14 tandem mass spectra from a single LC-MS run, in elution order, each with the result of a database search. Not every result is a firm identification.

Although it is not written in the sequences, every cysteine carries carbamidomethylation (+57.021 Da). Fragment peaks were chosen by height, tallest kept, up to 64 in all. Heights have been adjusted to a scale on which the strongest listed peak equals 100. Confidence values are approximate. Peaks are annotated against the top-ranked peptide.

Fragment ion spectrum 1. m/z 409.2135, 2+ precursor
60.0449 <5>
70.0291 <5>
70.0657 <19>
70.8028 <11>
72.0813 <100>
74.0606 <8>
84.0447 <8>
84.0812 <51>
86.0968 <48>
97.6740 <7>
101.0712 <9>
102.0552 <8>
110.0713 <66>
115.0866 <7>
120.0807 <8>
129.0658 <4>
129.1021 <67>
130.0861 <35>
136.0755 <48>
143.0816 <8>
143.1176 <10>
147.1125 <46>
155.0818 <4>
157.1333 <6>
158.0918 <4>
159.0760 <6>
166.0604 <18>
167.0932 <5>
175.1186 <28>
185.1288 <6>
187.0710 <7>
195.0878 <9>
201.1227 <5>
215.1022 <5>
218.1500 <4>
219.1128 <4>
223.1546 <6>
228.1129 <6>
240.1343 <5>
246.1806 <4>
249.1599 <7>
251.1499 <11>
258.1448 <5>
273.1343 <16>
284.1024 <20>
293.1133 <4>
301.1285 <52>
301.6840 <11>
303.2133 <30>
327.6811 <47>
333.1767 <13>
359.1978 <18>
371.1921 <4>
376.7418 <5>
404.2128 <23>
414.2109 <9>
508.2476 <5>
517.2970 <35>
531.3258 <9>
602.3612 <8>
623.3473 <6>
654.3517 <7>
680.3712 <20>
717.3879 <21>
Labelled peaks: 84.0447 (immonium E-H2O), 84.0812 (immonium K-NH3), 86.0968 (immonium L/I), 101.0712 (int. AG-CO), 102.0552 (immonium E), 110.0713 (immonium H), 129.0658 (int. AG), 129.1021 (y1-H2O), 130.0861 (y1-NH3), 136.0755 (immonium Y), 147.1125 (y1), 157.1333 (int. LA-CO), 159.0760 (int. GE-CO), 185.1288 (int. LA), 187.0710 (int. GE), 223.1546 (int. HL-CO), 251.1499 (int. HL), 258.1448 (y2-H2O), 273.1343 (a2), 301.1285 (b2), 327.6811 (y6++), 333.1767 (y3), 371.1921 (int. LAGE), 404.2128 (y4), 414.2109 (b3), 517.2970 (y5), 654.3517 (y6)
Interpretation: YHLAGEK
Confidence: firm

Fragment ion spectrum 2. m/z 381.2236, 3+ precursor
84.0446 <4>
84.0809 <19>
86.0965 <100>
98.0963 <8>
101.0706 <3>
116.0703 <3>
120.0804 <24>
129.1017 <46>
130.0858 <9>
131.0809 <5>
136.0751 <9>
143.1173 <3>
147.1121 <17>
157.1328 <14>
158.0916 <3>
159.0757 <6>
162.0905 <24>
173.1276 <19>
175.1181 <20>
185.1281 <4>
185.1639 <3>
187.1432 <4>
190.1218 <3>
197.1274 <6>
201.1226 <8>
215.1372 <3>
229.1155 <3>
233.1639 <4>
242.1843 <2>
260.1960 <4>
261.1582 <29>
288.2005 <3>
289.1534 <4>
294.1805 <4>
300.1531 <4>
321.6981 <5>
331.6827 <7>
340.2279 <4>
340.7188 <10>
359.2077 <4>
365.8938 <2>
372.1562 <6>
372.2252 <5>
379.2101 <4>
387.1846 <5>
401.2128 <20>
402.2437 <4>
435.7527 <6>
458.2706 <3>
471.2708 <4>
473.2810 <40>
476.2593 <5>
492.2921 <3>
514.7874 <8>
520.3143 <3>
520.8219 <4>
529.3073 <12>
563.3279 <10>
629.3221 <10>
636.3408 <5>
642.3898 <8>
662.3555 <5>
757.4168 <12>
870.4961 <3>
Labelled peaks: 84.0446 (immonium E-H2O), 84.0809 (immonium K-NH3), 86.0965 (immonium L/I), 158.0916 (y1-NH3), 173.1276 (a2), 175.1181 (y1), 201.1226 (b2), 300.1531 (int. ALD), 321.6981 (y5++), 379.2101 (y6++), 387.1846 (int. SALD), 401.2128 (y3), 435.7527 (y7++), 471.2708 (y8++), 514.7874 (y9++), 529.3073 (y4), 642.3898 (y5), 757.4168 (y6), 870.4961 (y7)
Interpretation: LSALDIKPER
Confidence: firm

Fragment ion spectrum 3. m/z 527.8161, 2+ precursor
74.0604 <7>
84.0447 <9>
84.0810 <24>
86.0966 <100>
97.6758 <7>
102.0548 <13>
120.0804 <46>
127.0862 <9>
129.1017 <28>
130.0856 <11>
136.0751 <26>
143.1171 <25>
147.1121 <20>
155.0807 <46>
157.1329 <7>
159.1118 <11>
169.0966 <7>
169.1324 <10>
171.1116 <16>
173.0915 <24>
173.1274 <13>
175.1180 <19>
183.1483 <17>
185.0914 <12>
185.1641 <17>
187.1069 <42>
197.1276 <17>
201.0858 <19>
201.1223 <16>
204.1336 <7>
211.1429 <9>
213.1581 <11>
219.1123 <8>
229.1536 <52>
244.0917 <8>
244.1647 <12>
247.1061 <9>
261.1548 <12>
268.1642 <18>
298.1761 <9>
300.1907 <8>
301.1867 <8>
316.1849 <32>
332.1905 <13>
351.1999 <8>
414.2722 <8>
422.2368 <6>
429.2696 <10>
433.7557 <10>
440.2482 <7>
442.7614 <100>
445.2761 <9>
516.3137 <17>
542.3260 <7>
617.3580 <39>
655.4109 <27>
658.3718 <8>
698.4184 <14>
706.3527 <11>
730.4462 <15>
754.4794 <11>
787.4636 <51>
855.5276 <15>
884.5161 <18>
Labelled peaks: 74.0604 (immonium T), 84.0810 (immonium K-NH3), 86.0966 (immonium L/I), 127.0862 (int. PG-CO), 129.1017 (y1-H2O), 130.0856 (y1-NH3), 143.1171 (a2), 147.1121 (y1), 155.0807 (int. PG), 169.0966 (int. AP), 171.1116 (b2), 173.0915 (int. TA), 187.1069 (y2-NH3), 204.1336 (y2), 261.1548 (y3), 268.1642 (b3), 332.1905 (y4), 433.7557 (y10-H2O++), 440.2482 (int. PGLTA), 442.7614 (y10++), 445.2761 (y5), 516.3137 (y6), 617.3580 (y7), 730.4462 (y8), 787.4636 (y9), 884.5161 (y10)
Interpretation: VAPGLTAIAGGK
Confidence: firm

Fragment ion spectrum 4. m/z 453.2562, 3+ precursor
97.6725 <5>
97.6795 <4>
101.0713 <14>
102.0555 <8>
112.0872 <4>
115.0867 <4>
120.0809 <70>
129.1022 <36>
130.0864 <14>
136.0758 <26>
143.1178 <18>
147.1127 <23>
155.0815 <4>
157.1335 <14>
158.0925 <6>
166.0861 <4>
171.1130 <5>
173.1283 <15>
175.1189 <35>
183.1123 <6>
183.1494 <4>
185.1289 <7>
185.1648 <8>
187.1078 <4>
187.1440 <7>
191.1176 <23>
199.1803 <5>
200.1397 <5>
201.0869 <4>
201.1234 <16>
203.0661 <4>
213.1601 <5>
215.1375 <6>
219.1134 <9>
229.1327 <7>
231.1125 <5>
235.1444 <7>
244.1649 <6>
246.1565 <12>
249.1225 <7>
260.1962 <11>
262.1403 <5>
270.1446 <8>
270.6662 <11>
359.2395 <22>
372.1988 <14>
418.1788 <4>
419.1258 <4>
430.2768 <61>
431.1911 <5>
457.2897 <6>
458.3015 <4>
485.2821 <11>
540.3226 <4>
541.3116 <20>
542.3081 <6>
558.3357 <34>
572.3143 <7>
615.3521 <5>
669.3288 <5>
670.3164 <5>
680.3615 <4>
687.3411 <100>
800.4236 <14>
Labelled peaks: 101.0713 (immonium Q), 112.0872 (immonium R-NH3), 157.1335 (int. AL-CO), 158.0925 (y1-NH3), 173.1283 (int. SL-CO), 175.1189 (y1), 183.1123 (int. SL-H2O), 185.1289 (int. AL), 201.1234 (int. SL), 203.0661 (int. SD), 246.1565 (y2), 359.2395 (y3), 372.1988 (b3), 430.2768 (y4), 457.2897 (a4), 485.2821 (b4), 541.3116 (y5-NH3), 558.3357 (y5), 572.3143 (b5), 669.3288 (b6-H2O), 670.3164 (b6-NH3), 687.3411 (b6), 800.4236 (b7)
Interpretation: RQSLSDLQALAR
Confidence: firm

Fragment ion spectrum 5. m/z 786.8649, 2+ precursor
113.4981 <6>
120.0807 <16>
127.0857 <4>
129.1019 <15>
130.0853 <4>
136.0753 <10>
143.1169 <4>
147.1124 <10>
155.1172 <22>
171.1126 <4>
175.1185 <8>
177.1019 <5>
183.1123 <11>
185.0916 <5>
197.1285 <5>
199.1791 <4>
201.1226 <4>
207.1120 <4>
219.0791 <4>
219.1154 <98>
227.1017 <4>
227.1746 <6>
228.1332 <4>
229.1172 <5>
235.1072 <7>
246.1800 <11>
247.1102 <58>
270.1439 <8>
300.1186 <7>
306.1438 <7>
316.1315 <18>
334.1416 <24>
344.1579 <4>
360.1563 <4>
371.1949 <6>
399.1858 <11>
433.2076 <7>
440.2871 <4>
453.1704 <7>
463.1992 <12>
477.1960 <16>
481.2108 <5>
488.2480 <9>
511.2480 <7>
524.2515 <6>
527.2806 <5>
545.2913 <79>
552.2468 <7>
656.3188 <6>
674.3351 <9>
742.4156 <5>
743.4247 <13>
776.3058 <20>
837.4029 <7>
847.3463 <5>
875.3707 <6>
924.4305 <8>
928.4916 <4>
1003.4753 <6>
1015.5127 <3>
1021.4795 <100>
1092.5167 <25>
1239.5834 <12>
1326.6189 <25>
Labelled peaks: 120.0807 (immonium F), 129.1019 (y1-H2O), 130.0853 (y1-NH3), 136.0753 (immonium Y), 147.1124 (y1), 183.1123 (b2-CH4SO), 185.0916 (int. PS), 207.1120 (int. SF-CO), 219.1154 (a2), 227.1017 (int. EP), 235.1072 (int. SF), 246.1800 (y2), 247.1102 (b2), 270.1439 (b3-CH4SO), 300.1186 (int. PSD), 306.1438 (a3), 316.1315 (b3-H2O), 334.1416 (b3), 399.1858 (int. PSDV), 463.1992 (b4-H2O), 477.1960 (int. PSYE), 481.2108 (b4), 488.2480 (b5-CH4SO), 511.2480 (y9++), 524.2515 (a5), 527.2806 (y5-H2O), 545.2913 (y5), 552.2468 (b5), 656.3188 (y6-H2O), 674.3351 (y6), 837.4029 (y7), 924.4305 (y8), 1003.4753 (y9-H2O), 1021.4795 (y9), 1092.5167 (y10), 1239.5834 (y11), 1326.6189 (y12)
Interpretation: M(+15.99)VSFAPSYEPSDVK
Confidence: firm

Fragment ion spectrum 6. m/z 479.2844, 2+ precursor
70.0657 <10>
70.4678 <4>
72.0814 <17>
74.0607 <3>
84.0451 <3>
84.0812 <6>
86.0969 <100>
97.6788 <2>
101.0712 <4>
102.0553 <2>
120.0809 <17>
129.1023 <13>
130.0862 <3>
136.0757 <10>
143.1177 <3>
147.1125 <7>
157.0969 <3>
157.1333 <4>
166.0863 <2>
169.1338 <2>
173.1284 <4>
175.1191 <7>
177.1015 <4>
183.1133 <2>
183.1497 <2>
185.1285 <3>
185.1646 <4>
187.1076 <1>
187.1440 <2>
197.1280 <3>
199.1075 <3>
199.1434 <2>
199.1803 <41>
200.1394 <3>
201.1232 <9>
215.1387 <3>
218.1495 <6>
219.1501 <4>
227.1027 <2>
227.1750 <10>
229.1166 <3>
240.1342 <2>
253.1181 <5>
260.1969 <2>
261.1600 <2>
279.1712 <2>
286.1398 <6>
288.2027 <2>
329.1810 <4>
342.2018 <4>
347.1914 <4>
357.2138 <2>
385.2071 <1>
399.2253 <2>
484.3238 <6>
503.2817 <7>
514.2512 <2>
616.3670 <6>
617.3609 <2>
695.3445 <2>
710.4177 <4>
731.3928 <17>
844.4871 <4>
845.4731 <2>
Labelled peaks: 72.0814 (immonium V), 84.0451 (immonium E-H2O), 84.0812 (immonium K-NH3), 86.0969 (immonium L/I), 102.0553 (immonium E), 129.1023 (y1-H2O), 130.0862 (y1-NH3), 147.1125 (y1), 157.0969 (int. GV), 199.1803 (a2), 200.1394 (y2-H2O), 201.1232 (y2-NH3), 218.1495 (y2), 227.1750 (b2), 229.1166 (int. LD), 286.1398 (int. DLG), 329.1810 (y3-H2O), 342.2018 (b3), 347.1914 (y3), 385.2071 (int. DLGV), 399.2253 (int. LDLG), 503.2817 (y5), 616.3670 (y6), 731.3928 (y7)
Interpretation: LLDLGVEAK
Confidence: firm

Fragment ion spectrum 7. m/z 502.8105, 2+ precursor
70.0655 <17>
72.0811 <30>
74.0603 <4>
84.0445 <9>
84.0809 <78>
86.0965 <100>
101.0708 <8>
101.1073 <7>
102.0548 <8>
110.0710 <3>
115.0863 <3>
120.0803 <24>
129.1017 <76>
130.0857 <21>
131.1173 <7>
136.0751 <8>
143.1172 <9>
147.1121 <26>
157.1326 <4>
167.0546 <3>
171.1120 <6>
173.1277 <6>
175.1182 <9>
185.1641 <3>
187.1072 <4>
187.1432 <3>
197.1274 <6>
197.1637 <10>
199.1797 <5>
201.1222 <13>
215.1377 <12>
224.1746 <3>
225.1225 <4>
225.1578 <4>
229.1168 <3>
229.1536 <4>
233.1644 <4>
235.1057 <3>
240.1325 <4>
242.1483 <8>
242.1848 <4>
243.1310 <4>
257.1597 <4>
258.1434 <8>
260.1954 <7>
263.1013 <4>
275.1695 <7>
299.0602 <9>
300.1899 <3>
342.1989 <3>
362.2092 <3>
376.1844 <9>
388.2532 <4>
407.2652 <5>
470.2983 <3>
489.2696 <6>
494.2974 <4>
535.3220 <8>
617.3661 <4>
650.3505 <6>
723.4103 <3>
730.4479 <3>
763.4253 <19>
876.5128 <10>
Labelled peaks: 84.0445 (immonium Q-NH3), 84.0809 (immonium K-NH3), 86.0965 (immonium L/I), 101.0708 (immonium Q), 101.1073 (a1), 120.0803 (immonium F), 129.1017 (y1-H2O), 130.0857 (y1-NH3), 147.1121 (y1), 224.1746 (b2-H2O), 225.1578 (b2-NH3), 242.1848 (b2), 257.1597 (y2-H2O), 258.1434 (y2-NH3), 275.1695 (y2), 342.1989 (int. LID), 376.1844 (int. IDF), 388.2532 (y3), 470.2983 (b4), 489.2696 (int. LIDF), 494.2974 (parent-NH3++), 535.3220 (y4), 617.3661 (b5), 650.3505 (y5), 730.4479 (b6), 763.4253 (y6), 876.5128 (y7)
Interpretation: KLIDFLQK
Confidence: firm

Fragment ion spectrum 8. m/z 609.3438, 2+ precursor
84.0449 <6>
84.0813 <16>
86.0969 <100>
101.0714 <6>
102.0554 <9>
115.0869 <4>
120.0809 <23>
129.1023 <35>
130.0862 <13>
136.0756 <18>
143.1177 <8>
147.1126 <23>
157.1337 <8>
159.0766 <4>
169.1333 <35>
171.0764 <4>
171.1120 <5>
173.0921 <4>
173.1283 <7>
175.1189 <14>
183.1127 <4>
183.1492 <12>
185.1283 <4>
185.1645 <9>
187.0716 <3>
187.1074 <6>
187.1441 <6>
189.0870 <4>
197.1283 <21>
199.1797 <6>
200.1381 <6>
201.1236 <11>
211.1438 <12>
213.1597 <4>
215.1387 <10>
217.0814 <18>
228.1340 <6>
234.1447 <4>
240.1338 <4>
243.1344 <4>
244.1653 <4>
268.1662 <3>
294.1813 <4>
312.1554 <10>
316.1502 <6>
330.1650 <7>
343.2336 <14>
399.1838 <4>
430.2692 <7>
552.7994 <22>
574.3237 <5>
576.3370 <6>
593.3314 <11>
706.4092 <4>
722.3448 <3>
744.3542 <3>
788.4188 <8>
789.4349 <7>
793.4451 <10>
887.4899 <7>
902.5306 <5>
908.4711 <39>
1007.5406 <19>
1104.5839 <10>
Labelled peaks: 84.0813 (immonium K-NH3), 86.0969 (immonium L/I), 129.1023 (y1-H2O), 130.0862 (y1-NH3), 136.0756 (immonium Y), 147.1126 (y1), 169.1333 (int. PV-CO), 173.1283 (int. SI-CO), 183.1127 (int. SI-H2O), 183.1492 (a2), 197.1283 (int. PV), 201.1236 (int. SI), 211.1438 (b2), 312.1554 (int. PVD), 316.1502 (int. DSI), 343.2336 (y3), 399.1838 (int. PVDS), 430.2692 (y4), 552.7994 (y10++), 593.3314 (y5), 706.4092 (y6), 788.4188 (b7), 793.4451 (y7), 908.4711 (y8), 1007.5406 (y9), 1104.5839 (y10)
Interpretation: IPVDSIYSPVK
Confidence: firm

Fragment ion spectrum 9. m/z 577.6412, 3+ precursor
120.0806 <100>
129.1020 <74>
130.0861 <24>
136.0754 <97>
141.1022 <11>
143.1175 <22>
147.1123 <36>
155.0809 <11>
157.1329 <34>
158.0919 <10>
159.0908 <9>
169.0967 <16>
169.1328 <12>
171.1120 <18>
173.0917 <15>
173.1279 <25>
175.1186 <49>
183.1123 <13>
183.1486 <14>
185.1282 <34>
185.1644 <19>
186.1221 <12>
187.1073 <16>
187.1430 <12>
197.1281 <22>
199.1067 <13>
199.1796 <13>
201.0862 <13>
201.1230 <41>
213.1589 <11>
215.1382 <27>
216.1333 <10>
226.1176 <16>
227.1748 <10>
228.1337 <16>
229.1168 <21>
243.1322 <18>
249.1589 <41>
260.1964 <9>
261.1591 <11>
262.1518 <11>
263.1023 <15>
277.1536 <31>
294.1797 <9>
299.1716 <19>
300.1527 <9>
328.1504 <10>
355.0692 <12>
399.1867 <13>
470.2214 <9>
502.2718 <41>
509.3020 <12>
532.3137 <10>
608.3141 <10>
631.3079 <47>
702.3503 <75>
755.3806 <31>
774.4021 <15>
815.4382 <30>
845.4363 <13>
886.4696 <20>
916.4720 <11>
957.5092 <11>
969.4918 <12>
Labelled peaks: 136.0754 (immonium Y), 158.0919 (y1-NH3), 175.1186 (y1), 249.1589 (a2), 277.1536 (b2), 328.1504 (int. PTE), 399.1867 (int. APTE), 470.2214 (int. PTEAA), 502.2718 (y4), 631.3079 (y5), 702.3503 (y6), 774.4021 (b7), 815.4382 (y7), 845.4363 (b8), 886.4696 (y8), 916.4720 (b9), 957.5092 (y9)
Interpretation: LYVAPTEAALAEAQQR
Confidence: firm

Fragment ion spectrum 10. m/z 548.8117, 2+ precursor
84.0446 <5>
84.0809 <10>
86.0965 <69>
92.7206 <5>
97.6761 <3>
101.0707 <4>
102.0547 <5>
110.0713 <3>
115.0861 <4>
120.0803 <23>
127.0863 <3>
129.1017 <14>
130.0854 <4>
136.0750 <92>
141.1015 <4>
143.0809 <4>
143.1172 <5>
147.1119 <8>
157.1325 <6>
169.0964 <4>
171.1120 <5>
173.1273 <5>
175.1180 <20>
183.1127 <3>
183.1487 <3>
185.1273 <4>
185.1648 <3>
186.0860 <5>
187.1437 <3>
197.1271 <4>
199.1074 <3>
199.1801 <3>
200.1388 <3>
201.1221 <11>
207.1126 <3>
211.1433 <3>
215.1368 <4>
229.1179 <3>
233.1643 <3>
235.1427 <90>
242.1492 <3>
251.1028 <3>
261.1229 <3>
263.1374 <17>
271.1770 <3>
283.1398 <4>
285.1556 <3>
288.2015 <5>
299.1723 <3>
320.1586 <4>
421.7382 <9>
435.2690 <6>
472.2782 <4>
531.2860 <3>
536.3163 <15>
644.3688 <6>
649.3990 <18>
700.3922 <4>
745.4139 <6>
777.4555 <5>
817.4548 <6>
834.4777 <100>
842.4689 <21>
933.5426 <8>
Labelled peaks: 84.0446 (immonium Q-NH3), 86.0965 (immonium L/I), 101.0707 (immonium Q), 120.0803 (immonium F), 136.0750 (immonium Y), 175.1180 (y1), 186.0860 (int. GQ), 187.1437 (int. LT-CO), 197.1271 (int. LT-H2O), 215.1368 (int. LT), 235.1427 (a2), 242.1492 (int. QL), 263.1374 (b2), 271.1770 (y2-NH3), 285.1556 (int. VGQ), 288.2015 (y2), 299.1723 (int. GQL), 320.1586 (b3), 435.2690 (y3), 536.3163 (y4), 649.3990 (y5), 777.4555 (y6), 817.4548 (y7-NH3), 834.4777 (y7), 933.5426 (y8)
Interpretation: YVGQLTFIR
Confidence: firm

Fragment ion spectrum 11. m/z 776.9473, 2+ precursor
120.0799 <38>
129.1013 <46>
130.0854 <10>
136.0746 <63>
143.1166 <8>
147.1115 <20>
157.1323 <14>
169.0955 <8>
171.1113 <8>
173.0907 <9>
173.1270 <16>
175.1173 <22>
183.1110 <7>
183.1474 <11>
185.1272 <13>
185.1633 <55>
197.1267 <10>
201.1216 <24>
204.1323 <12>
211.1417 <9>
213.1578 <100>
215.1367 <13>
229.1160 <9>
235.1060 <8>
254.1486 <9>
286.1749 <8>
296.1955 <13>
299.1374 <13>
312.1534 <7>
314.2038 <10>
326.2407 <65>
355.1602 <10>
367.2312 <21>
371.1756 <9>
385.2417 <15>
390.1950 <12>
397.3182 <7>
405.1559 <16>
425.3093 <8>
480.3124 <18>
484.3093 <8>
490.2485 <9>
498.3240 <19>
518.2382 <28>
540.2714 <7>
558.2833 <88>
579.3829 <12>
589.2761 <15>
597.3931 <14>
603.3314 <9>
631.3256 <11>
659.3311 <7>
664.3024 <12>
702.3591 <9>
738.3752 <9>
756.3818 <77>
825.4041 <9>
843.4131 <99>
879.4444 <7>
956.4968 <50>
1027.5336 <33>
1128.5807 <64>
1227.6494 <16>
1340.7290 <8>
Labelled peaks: 129.1013 (y1-H2O), 130.0854 (y1-NH3), 147.1115 (y1), 157.1323 (int. AI-CO), 169.0955 (int. PA), 173.0907 (int. TA), 173.1270 (int. VT-CO), 183.1110 (int. VT-H2O), 185.1272 (int. AI), 185.1633 (a2), 201.1216 (int. VT), 204.1323 (y2), 213.1578 (b2), 286.1749 (int. TAI), 296.1955 (int. LVT-H2O), 314.2038 (int. LVT), 326.2407 (b3), 355.1602 (int. PAGE), 385.2417 (int. LVTA), 390.1950 (y4), 425.3093 (b4), 540.2714 (y6-H2O), 558.2833 (y6), 579.3829 (b6-H2O), 597.3931 (b6), 659.3311 (y7), 738.3752 (y8-H2O), 756.3818 (y8), 825.4041 (y9-H2O), 843.4131 (y9), 956.4968 (y10), 1027.5336 (y11), 1128.5807 (y12), 1227.6494 (y13), 1340.7290 (y14)
Interpretation: LVLVTAISPTPAGEGK
Confidence: firm

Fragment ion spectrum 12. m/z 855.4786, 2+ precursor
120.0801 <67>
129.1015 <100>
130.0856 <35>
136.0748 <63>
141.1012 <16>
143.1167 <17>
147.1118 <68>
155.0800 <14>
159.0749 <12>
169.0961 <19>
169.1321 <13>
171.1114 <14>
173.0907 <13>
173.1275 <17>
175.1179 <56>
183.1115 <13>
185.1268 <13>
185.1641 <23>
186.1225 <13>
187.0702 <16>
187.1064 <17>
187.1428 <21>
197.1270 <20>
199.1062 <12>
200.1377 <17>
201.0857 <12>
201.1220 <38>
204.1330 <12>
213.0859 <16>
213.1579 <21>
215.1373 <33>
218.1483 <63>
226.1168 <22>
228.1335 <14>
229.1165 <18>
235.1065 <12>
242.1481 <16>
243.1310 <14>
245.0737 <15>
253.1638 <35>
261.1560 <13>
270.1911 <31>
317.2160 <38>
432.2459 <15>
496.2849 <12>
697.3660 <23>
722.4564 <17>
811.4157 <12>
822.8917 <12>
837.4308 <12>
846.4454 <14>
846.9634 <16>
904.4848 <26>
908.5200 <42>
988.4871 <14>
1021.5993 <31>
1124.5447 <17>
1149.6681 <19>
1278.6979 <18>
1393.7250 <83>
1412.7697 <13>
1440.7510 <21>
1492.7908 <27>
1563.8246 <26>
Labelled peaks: 129.1015 (y1-H2O), 130.0856 (y1-NH3), 143.1167 (int. LG-CO), 147.1118 (y1), 159.0749 (int. GE-CO), 171.1114 (int. LG), 187.0702 (int. GE), 200.1377 (y2-H2O), 201.1220 (y2-NH3), 215.1373 (int. EI-CO), 218.1483 (y2), 229.1165 (int. EV), 242.1481 (int. IQ), 243.1310 (int. EI), 245.0737 (int. DE), 253.1638 (b2-NH3), 270.1911 (b2), 317.2160 (y3), 496.2849 (b4), 697.3660 (b12++), 722.4564 (b6), 846.9634 (parent-NH3++), 908.5200 (b8), 988.4871 (y9), 1021.5993 (b9), 1149.6681 (b10), 1393.7250 (b12), 1440.7510 (y13), 1492.7908 (b13), 1563.8246 (b14)
Interpretation: LRPEILGEIQDEVAK
Confidence: tentative
Runners-up: LRPEILGEIQEDVAK [tentative]
These differ by one swap of neighbours.

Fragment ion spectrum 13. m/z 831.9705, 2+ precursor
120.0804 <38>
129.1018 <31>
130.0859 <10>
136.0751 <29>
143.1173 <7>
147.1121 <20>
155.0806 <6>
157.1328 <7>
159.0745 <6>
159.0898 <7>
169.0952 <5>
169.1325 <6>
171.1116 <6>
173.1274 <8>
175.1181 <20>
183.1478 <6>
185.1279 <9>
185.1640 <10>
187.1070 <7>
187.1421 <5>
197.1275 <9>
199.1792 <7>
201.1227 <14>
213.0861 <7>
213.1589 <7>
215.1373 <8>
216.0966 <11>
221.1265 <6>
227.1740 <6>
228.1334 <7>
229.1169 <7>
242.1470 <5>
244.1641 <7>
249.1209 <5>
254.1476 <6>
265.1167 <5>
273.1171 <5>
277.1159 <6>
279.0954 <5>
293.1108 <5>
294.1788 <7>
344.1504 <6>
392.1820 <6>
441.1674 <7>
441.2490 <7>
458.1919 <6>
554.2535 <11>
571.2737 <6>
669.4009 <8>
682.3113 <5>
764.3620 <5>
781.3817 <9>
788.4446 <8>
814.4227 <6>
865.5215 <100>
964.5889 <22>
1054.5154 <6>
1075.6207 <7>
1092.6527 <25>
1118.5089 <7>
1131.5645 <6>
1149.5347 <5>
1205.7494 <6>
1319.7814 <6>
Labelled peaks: 143.1173 (int. AV-CO), 155.0806 (int. GP), 159.0745 (int. TG), 169.0952 (int. PA), 169.1325 (int. VP-CO), 171.1116 (int. AV), 175.1181 (y1), 185.1640 (int. VL-CO), 197.1275 (int. VP), 213.1589 (int. VL), 216.0966 (b2), 228.1334 (int. NI), 242.1470 (int. IQ), 254.1476 (int. PVG), 273.1171 (b3), 344.1504 (b4), 441.1674 (b5-NH3), 458.1919 (b5), 554.2535 (b6-NH3), 571.2737 (b6), 669.4009 (y7), 682.3113 (b7-NH3), 781.3817 (b8-NH3), 865.5215 (y9), 964.5889 (y10), 1075.6207 (y11-NH3), 1092.6527 (y11), 1131.5645 (b12-NH3), 1205.7494 (y12), 1319.7814 (y13)
Interpretation: NTGANIQVPVGPAVLGR
Confidence: firm

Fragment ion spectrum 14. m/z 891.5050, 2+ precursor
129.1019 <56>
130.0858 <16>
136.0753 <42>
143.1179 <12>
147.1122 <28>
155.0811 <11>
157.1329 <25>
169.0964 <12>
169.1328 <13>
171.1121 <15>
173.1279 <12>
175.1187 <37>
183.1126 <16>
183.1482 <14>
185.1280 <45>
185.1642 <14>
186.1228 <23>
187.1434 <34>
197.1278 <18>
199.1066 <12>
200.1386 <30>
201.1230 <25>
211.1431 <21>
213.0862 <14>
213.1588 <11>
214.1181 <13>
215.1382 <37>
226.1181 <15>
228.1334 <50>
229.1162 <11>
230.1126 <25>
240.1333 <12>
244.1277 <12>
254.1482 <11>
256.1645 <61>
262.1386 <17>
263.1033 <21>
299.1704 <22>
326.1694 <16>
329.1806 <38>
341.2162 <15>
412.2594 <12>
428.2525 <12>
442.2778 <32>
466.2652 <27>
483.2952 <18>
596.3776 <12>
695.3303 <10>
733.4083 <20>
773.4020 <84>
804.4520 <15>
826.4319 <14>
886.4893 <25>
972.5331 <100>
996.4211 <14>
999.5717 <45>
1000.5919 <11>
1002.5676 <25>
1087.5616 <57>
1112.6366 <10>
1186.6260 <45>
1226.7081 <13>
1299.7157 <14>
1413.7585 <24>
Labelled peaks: 129.1019 (y1-H2O), 130.0858 (y1-NH3), 147.1122 (y1), 157.1329 (a2), 185.1280 (b2), 230.1126 (int. AGT), 240.1333 (int. PAA), 244.1277 (y2-H2O), 256.1645 (b3), 262.1386 (y2), 299.1704 (int. AIN), 341.2162 (int. INL), 466.2652 (b5-NH3), 483.2952 (b5), 596.3776 (b6), 733.4083 (y7), 804.4520 (y8), 972.5331 (y10), 1087.5616 (y11), 1186.6260 (y12), 1299.7157 (y13), 1413.7585 (y14)
Interpretation: ALAINLVDPAAGTTVIDK
Confidence: firm

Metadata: Cleavage enzyme: trypsin. Spectra were recorded on Q Exactive Plus using HCD fragmentation.